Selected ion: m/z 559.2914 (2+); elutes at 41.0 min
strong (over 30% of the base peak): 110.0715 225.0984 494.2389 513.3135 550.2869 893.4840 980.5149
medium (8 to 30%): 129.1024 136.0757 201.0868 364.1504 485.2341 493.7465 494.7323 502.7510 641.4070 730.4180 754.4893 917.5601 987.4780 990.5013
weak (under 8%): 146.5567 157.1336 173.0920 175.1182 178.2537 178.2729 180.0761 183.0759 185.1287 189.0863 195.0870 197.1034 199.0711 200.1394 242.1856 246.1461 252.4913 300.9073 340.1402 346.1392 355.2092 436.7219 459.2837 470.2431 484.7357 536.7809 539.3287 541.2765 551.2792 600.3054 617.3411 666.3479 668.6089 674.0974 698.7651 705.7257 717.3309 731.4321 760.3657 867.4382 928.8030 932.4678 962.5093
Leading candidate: HSYLRNTNL - near certain
Modified residues: none
Calculated mass: 1116.5676 Da
Mass error: +0.6 ppm
Fragment assignments:
imm(H): 110.0715
y8: 980.5149
precursor-H2O^2: 550.2869
y7: 893.4840
b2: 225.0984
imm(Y): 136.0757
b8^2: 493.7465
b8-NH3^2: 485.2341
y6: 730.4180
a2: 197.1034
y5: 617.3411
y8-H2O: 962.5093
b7^2: 436.7219
b8-H2O^2: 484.7357
y5-NH3: 600.3054
y2: 246.1461

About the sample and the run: The origin of the sample is Homo sapiens. Sample details: clinical group: acute myeloid leukemia; extract: HLA-bound peptides (immunoprecipitation). Protease treatment was omitted before the peptides were measured. Fragmented by HCD.